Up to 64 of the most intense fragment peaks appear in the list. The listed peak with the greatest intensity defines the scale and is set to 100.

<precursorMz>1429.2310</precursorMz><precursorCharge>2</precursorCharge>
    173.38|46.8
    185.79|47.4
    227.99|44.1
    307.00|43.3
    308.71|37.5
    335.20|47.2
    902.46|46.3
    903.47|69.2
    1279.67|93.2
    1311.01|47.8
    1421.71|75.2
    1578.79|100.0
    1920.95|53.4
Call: VTHTLHVDSFGLGVDPVTGMLYVTNGK (60%)
Observed mass: 2856.447 Da
Peak labels: [(903.47, "b8"), (1279.67, "y12"), (1578.79, "b15")]

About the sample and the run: The specimen is from Ferrimicrobium acidiphilum DSM 19497. The study asks which respiratory proteins let the acidophilic actinobacterium Ferrimicrobium acidiphilum oxidise extracellular ferrous iron, combining in situ absorbance kinetics on intact cells with genomic and proteomic analysis. For the proteome, a single cell pellet was digested and fractionated offline into 12 fractions, each analysed by LC-MS/MS. Sample details: strain: DSM 19497; material: cells. Proteins were cut into peptides with trypsin. Spectra were acquired by HCD fragmentation; the instrument was Orbitrap Fusion.